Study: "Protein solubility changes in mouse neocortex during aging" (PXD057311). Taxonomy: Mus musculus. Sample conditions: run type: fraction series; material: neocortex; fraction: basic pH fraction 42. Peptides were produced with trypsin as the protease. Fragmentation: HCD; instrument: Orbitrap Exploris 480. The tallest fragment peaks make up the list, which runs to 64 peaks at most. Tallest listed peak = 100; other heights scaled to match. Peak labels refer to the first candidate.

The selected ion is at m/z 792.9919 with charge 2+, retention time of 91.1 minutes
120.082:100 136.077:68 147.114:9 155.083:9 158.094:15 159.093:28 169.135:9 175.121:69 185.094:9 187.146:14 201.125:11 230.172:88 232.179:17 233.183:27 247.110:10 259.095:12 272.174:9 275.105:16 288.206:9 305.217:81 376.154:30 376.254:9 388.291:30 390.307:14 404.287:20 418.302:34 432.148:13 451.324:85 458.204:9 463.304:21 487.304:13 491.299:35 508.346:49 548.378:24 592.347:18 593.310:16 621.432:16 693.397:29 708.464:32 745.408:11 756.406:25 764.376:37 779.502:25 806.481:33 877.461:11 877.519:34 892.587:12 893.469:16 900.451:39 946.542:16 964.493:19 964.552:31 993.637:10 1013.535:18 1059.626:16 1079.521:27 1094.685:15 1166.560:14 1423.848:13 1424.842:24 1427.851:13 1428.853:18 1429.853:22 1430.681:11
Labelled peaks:
* 451.32 = y1
* 508.35 = y2
* 621.43 = y3
* 708.46 = y4
* 779.50 = y5
* 892.59 = y6
* 993.64 = y7
* 1094.69 = y8
* 491.30 = b1
* 592.35 = b2
* 693.40 = b3
* 806.48 = b4
* 877.52 = b5
* 964.55 = b6
* 946.54 = b6-18
* 1059.63 = b7-18
* 463.30 = a1
* 159.09 = imm W
* 305.22 = whole tag
Candidates:
  (tmtpro)-WTTLASIGK(tmtpro) [secure]
Modifications: a TMTpro tag on the N-terminus and a TMTpro tag on K9
Elemental formula: C61[13C]14H123N13[15N]4O19
Precursor error: +10.1 ppm
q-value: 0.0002
Order not shown by the fragments: none